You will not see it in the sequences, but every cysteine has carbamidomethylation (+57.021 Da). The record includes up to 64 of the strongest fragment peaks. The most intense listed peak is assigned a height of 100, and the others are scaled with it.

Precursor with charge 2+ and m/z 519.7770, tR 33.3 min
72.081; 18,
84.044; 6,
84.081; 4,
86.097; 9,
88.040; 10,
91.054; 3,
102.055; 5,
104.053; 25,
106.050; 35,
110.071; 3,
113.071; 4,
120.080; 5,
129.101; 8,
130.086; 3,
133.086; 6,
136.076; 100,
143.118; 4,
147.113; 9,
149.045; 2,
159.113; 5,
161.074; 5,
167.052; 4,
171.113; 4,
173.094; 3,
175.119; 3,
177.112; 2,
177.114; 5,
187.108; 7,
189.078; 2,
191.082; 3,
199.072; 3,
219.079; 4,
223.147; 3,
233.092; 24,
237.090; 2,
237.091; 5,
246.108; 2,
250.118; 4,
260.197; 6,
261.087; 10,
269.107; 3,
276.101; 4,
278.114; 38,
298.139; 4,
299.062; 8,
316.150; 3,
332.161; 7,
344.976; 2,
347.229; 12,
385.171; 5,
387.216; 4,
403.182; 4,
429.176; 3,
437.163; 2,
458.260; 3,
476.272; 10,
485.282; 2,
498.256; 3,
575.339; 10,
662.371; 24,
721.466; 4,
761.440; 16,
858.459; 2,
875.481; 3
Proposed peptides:
1. YNVSVESLK (prob. 99%)
Modifications: none; Formula: C46H75N11O16; Calculated monoisotopic mass: 1037.5393 Da; Precursor mass error: +0.1 ppm; Share of listed intensity explained: 60%; Backbone bonds with an ion: 8 of 8; Measured neutral mass: 1037.539 Da; Order not fixed by the main ion series: none
Fragment matches: imm(V) at 72.081 | imm(E-18) at 84.044 | imm(K-17) at 84.081 | imm(L/I) at 86.097 | imm(E) at 102.055 | y1-18 at 129.101 | y1-17 at 130.086 | imm(Y) at 136.076 | y1 at 147.113 | internal VS-28 at 159.113 | internal VS at 187.108 | a2 at 250.118 | y2 at 260.197 | b2-17 at 261.087 | b2 at 278.114 | internal SVE-18 at 298.139 | internal SVE at 316.150 | y3 at 347.229 | internal SVES at 403.182 | y4-18 at 458.260 | y4 at 476.272 | y5 at 575.339 | y6 at 662.371 | y7 at 761.440 | y8-17 at 858.459 | y8 at 875.481

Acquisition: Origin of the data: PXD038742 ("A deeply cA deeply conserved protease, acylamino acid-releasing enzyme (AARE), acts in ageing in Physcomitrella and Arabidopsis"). The sample: organism: Physcomitrella patens. Protease for the digest: trypsin. Instrument for these spectra: Q Exactive.